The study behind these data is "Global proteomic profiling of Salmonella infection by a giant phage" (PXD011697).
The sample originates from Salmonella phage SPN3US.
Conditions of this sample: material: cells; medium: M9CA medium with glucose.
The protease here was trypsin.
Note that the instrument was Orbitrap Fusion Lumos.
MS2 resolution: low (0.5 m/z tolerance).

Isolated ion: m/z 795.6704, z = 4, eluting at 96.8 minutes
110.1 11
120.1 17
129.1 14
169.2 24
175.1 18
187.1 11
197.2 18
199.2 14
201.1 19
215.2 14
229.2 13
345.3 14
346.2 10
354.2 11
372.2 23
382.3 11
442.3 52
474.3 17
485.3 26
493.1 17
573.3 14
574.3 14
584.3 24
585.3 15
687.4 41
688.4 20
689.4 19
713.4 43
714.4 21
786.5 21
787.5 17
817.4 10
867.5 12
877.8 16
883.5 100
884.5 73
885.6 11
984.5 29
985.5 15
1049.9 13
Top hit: FSHLVEPGLNWKPTFIDDVTPVNVEAVR (99%)
Molecular formula: C147H223N37O42
Calculated mass: 3178.6451 Da
Error: +2.3 ppm
Intensity explained: 62%
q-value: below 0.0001
Stretches of unproven order: F1-H3, P7-G8, L9-V19, A26-V27
Identified fragments: 110.1 imm H | 120.1 imm F | 175.1 y1 | 345.3 y3 | 354.2 b3-H2O | 372.2 b3 | 442.3 y8²⁺ | 474.3 y4 | 485.3 b4 | 493.1 y9²⁺ | 573.3 y5 | 584.3 b5 | 687.4 y6 | 688.4 y6 13C | 713.4 b6 | 714.4 b6 13C | 786.5 y7 | 867.5 b8 | 883.5 y8 | 984.5 y9 | 985.5 y9 13C